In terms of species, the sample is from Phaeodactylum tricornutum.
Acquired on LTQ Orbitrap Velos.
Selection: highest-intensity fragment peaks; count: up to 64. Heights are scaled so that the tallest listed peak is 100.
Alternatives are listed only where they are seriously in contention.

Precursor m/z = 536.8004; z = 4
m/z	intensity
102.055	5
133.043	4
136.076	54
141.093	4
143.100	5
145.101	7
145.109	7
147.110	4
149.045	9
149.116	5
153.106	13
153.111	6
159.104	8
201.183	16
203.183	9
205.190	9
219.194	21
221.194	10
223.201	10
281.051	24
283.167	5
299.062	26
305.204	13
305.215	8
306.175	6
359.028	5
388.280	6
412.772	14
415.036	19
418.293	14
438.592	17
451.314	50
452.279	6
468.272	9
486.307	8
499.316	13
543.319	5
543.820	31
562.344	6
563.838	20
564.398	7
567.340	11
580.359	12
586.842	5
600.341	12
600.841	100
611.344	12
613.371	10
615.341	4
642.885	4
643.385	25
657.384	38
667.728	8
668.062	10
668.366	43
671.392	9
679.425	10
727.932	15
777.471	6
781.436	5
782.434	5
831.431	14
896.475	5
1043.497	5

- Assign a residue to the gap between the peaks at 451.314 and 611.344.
  Spacing 160.030 -> cysteine (C) with carbamidomethylation, residue mass 160.031.

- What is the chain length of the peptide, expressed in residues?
  10 residues in total.

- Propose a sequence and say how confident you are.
  (+304.21)-SK(+304.21)FDNLYGC(+57.02)K(+304.21) (prob. 99%)

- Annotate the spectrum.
  133.043,immonium C(cam)
136.076,immonium Y
305.215,cleaved tag
306.175,y2^2+
412.772,b2^2+
451.314,y1
486.307,b3^2+
543.820,b4^2+
600.841,b5^2+
611.344,y2
657.384,b6^2+
668.366,y3
831.431,y4

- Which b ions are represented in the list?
  b2, b3, b4, b5 and b6.

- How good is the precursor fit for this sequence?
  The m/z calculates to 536.8039, so the error is -6.5 ppm.

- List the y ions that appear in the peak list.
  y1, y2, y3 and y4.

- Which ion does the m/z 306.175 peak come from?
  m/z 306.175 is labelled y2^2+, which refers to the last 2 residues (CK), charge 2+.